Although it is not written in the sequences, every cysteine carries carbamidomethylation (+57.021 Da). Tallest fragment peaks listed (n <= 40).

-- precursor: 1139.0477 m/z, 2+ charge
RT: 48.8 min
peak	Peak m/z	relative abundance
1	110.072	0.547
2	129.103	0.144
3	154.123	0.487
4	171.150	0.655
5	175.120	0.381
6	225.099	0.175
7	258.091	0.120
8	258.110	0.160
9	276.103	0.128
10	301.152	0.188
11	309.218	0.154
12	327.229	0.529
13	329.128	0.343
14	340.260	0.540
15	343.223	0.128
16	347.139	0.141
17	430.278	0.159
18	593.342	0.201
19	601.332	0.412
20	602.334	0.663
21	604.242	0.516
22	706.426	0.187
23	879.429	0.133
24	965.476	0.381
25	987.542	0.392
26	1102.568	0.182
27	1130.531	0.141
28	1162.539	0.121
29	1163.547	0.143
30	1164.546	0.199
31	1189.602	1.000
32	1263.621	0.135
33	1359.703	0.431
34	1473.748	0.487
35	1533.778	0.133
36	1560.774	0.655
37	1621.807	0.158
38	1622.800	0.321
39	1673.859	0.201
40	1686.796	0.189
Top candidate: (carb)-MTAQELSNGISDSGHLYAALR
Reliability: 65%
Observed mass: 2276.081 Da
Matched peaks:
m/z 110.07: imm H
m/z 175.12: y1
m/z 258.09: b2-H2O
m/z 258.11: internal QE
m/z 276.10: b2
m/z 301.15: internal TAQ
m/z 329.13: b3-H2O
m/z 347.14: b3
m/z 430.28: y4
m/z 593.34: y5
m/z 604.24: b5
m/z 706.43: y6
m/z 987.54: y9
m/z 1102.57: y10
m/z 1130.53: parent-NH3^2
m/z 1189.60: y11
m/z 1359.70: y13
m/z 1473.75: y14
m/z 1560.77: y15
m/z 1673.86: y16

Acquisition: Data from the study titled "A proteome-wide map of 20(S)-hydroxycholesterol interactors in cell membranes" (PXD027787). Biological source: Mus musculus. A biotinylated, photoreactive chemoproteomics probe mimicking the osteogenic oxysterol 20(S)-hydroxycholesterol was used to map its protein interactors in membranes of living mouse fibroblasts. Probe pulldowns with competition by 20(S)-hydroxycholesterol and related sterols were quantified by TMT multiplexing or label-free analysis. Experimental condition: strain: NIH3T3; material: cell lysate; extract: biotinylated 20(S)-hydroxycholesterol probe pulldown. The peptides come from proteins digested with trypsin. Fragmentation by HCD.